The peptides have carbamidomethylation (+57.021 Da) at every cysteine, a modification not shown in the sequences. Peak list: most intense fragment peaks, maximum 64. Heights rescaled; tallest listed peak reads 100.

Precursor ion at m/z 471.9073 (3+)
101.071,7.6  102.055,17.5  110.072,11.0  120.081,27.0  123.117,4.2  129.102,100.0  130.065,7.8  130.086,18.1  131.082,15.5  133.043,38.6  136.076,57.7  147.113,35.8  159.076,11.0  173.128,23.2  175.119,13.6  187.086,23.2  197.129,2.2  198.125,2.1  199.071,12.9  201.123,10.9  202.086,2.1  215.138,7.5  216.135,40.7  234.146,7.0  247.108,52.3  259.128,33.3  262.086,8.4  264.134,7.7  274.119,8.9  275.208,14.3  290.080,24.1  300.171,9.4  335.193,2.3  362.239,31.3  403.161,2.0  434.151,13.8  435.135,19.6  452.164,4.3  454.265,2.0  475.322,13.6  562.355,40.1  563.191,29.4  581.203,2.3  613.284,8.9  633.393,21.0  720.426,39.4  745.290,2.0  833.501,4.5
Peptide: QYCELSASLSKK, 0.99
Molecular formula: C60H100N16O21S
Neutral mass: 1412.700 Da
Labelled peaks: 147.113 = y1 +K; 275.208 = y2 +K; 362.239 = y3 +S; 475.322 = y4 +L; 562.355 = y5 +S; 633.393 = y6 +A; 720.426 = y7 +S; 833.501 = y8 +L; 452.164 = b3 +QYC; 581.203 = b4 +E; 129.102 = y1-18; 130.086 = y1-17; 274.119 = b2-18; 434.151 = b3-18; 435.135 = b3-17; 563.191 = b4-18; 101.071 = a1; 264.134 = a2; 131.082 = int(SA-28); 159.076 = int(SA); 173.128 = int(LS-28); 198.125 = int(SK-18); 201.123 = int(LS); 216.135 = int(SK); 262.086 = int(CE-28); 290.080 = int(CE); 102.055 = Imm-E; 133.043 = Imm-C(cam); 136.076 = Imm-Y

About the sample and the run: The analysed material came from Arabidopsis thaliana. Sample details: strain: Col-0; material: roots; treatment: naphthyl acetic acid; dose: 5 µM; time: 3 days after treatment (17 days growth); medium: 0.3x Murashige and Skoog, 1% sucrose, liquid; extract: anti-GFP co-immunoprecipitation of crosslinked microsomes. Digestion: trypsin. Instrument for these spectra: Q Exactive.